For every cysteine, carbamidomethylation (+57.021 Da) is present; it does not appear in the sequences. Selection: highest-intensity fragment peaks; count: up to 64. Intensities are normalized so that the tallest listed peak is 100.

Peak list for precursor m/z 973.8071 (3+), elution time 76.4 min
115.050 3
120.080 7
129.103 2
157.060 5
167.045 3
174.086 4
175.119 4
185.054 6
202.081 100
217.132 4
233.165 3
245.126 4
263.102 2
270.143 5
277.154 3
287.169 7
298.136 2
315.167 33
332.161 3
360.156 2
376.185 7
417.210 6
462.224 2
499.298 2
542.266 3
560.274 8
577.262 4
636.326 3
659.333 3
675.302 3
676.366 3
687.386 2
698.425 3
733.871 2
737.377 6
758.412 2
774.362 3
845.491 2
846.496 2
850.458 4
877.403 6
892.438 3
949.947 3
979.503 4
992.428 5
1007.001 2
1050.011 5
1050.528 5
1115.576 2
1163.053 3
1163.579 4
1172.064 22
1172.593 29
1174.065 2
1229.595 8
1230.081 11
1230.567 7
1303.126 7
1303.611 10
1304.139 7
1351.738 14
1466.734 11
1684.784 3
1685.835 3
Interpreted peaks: 175.12 -> y(1) +R | 636.33 -> y(6) | 737.38 -> y(7) +T | 850.46 -> y(8) +L | 979.50 -> y(9) +E | 1351.74 -> y(12) +PFK | 676.37 -> y(12)^2+ | 1466.73 -> y(13) +D | 733.87 -> y(13)^2+ | 1684.78 -> y(14) +W[Dioxidation] | 892.44 -> y(15)^2+ +V | 949.95 -> y(16)^2+ +D | 1050.01 -> y(18)^2+ +SL | 1172.06 -> y(20)^2+ +PF | 1303.13 -> y(22)^2+ +FD | 202.08 -> b(2) +SN | 315.17 -> b(3) +I | 462.22 -> b(4) +F | 577.26 -> b(5) +D | 1229.60 -> b(21)^2+ | 245.13 -> y(2)-NH3 | 1163.05 -> y(20)-H2O^2+ | 1163.58 -> y(20)-NH3^2+ | 185.05 -> b(2)-NH3 | 298.14 -> b(3)-NH3 | 174.09 -> a(2) | 287.17 -> a(3) | 263.10 -> internal-FD | 332.16 -> internal-PFS | 360.16 -> internal-FDP | 376.19 -> internal-IFD | 659.33 -> internal-PFSLDV | 120.08 -> Imm-F
Ranking:
1) SNIFDPFSLDVW[Dioxidation]DPFKELTSSSLSR [probable, 90%]
Formula: C132H195N31O44
Calculated mass: 2918.3974 Da
Mass error: +0.7 ppm
Taxon: Arabidopsis thaliana
Stretches of unproven order: S1-N2, P6-F7, S8-L9, P14-K16, S22-S24

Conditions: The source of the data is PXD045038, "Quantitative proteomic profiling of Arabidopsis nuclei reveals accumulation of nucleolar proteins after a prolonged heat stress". organism=Arabidopsis thaliana. Experimental condition: strain: Col-0; material: seedling nuclei; time: 15-day-old seedlings; medium: MS medium with 1% sucrose; extract: nuclear protein extract. Protein cleavage by trypsin. Mass spectrometer used: Q Exactive Plus.